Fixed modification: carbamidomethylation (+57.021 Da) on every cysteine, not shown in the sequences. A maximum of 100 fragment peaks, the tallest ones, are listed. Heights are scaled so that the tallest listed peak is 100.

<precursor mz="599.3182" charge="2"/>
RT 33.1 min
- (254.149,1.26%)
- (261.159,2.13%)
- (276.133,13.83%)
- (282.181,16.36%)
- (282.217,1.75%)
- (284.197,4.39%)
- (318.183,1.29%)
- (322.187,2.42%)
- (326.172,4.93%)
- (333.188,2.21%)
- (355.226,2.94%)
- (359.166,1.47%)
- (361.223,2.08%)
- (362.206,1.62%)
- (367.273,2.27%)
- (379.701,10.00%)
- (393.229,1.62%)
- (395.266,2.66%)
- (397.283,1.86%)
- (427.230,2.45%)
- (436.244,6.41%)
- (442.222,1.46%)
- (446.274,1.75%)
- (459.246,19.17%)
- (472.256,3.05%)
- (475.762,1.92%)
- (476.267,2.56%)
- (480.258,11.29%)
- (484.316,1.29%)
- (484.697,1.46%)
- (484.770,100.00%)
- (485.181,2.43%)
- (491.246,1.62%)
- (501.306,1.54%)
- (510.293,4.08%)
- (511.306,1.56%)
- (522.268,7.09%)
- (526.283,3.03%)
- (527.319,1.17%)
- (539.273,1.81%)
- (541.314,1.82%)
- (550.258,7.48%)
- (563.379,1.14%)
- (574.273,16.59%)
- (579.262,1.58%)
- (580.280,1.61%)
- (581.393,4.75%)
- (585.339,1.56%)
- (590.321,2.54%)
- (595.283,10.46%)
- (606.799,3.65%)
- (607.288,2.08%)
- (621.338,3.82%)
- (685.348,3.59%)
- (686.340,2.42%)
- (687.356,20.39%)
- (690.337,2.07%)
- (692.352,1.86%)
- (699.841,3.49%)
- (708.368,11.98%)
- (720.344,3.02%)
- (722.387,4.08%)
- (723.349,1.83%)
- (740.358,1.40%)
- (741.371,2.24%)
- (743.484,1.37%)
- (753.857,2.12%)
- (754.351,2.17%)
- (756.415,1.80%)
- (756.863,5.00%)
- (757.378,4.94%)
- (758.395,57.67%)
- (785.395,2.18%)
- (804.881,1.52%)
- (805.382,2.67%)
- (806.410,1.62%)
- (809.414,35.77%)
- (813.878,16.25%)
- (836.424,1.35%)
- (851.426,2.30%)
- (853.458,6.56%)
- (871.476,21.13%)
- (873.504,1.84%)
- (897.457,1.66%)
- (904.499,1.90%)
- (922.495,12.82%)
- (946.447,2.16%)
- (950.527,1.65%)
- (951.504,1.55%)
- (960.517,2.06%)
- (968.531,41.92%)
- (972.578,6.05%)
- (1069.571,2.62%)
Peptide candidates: {"GAFLTLDFGTR": "very strong, 99%"}
Modifications: none
Precursor mass error: +2.4 ppm
Cleavages seen: 7 of 10
Neutral mass: 1196.622 Da
Peak labels: 276.133 b3; 333.188 y3; 472.256 b5-H2O; 480.258 y4; 526.283 y9-H2O++; 585.339 b6-H2O; 595.283 y5; 708.368 y6; 809.414 y7; 922.495 y8; 1069.571 y9

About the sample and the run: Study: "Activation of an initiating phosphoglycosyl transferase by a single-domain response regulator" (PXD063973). Source species: Myxococcus xanthus DK 1622. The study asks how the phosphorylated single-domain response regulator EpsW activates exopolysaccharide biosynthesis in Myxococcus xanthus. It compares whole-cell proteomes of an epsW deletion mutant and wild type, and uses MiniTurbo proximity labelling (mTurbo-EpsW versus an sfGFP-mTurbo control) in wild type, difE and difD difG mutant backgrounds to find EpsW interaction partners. Experimental condition: strain: DK1622 background; material: cells. Enzymatic digestion was performed using trypsin. Instrument and fragmentation method: Orbitrap Exploris 480, HCD.